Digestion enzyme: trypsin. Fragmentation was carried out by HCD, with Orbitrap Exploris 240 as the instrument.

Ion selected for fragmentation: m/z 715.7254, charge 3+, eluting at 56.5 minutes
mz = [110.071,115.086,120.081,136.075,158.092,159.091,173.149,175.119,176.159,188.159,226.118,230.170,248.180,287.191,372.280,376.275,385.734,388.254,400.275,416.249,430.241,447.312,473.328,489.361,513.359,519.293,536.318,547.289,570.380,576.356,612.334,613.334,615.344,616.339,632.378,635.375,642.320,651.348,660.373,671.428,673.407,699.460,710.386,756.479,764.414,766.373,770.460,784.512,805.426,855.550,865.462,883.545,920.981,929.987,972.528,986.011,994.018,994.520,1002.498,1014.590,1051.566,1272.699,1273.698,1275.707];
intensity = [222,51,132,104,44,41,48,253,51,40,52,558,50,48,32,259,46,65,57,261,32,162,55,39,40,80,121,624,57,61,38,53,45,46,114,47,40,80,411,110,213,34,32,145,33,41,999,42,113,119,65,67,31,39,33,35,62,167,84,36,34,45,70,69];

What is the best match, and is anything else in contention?
(tmt)-GLLGTLNNNPRDDFTLR
Match confidence: 99%
Alternative assignments: n/a

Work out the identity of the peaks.
230.170 [whole tag], 175.119 [y1], 120.081 [immonium F], 536.318 [y4], 805.426 [b13++], 671.428 [b5], 1002.498 [y8-NH3], 651.348 [y5], 519.293 [y4-NH3], 400.275 [b2], 570.380 [b4], 287.191 [b1], 158.092 [y1-NH3], 784.512 [b6], 766.373 [y6], 513.359 [b3], 929.987 [y16++], 372.280 [a2]
Likely co-fragmented peptide: (tmt)-WMIPPEAK(tmt) (2+), giving 376.275 [y1], 447.312 [y2], 547.289 [b2], 576.356 [y3], 660.373 [b3], 673.407 [y4], 770.460 [y5], 883.545 [y6], 1014.590 [y7]